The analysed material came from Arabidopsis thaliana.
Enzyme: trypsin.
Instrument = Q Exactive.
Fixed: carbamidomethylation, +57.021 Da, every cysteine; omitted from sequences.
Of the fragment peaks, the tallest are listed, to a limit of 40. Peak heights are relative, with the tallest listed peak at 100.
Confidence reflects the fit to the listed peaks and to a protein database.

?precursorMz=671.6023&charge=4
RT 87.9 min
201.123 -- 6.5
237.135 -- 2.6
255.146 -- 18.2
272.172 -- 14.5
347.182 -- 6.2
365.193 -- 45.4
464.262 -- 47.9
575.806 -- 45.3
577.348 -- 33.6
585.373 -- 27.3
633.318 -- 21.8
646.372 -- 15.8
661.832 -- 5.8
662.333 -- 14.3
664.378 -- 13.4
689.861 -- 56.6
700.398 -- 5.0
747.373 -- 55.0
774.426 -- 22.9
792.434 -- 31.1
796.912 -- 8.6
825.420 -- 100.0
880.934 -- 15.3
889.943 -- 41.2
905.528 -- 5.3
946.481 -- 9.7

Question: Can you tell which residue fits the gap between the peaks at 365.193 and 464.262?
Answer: The step is 99.069; valine (V) has residue mass 99.068 and matches it.

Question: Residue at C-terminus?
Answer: Arginine (R)

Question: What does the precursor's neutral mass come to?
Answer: 2682.380 Da, the result of (m/z minus 1.00728) times 4.

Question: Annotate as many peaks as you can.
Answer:
mz,ion
272.172,y2 +PR
585.373,y5 +TVL
700.398,y6 +D
575.806,y9^2 +MYR
633.318,y10^2 +D
689.861,y11^2 +L
747.373,y12^2 +D
796.912,y13^2 +V
825.420,y14^2 +G
889.943,y15^2 +E
946.481,y16^2 +L
365.193,b3 +NLH
464.262,b4 +V
577.348,b5 +L
664.378,b6 +S
792.434,b7 +Q
905.528,b8 +L
255.146,y2-NH3
880.934,y15-H2O^2
347.182,b3-H2O
646.372,b6-H2O
774.426,b7-H2O
201.123,int. LS
237.135,int. HV

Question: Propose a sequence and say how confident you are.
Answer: NLHVLSQLEGVDLDMYRDTVLPR
Chance of being right: 0.99

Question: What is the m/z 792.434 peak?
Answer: m/z 792.434 is b7: the first 7 residues (NLHVLSQ), charge 1+.

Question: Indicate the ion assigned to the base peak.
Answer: Peak m/z 825.420 -> y14^2: the last 14 residues (GVDLDMYRDTVLPR), charge 2+.

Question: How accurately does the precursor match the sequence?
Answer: Against the calculated m/z of 671.6023, the error is +0.1 ppm.

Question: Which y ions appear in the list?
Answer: y2, y5, y6, y9, y10, y11, y12, y13, y14, y15 and y16.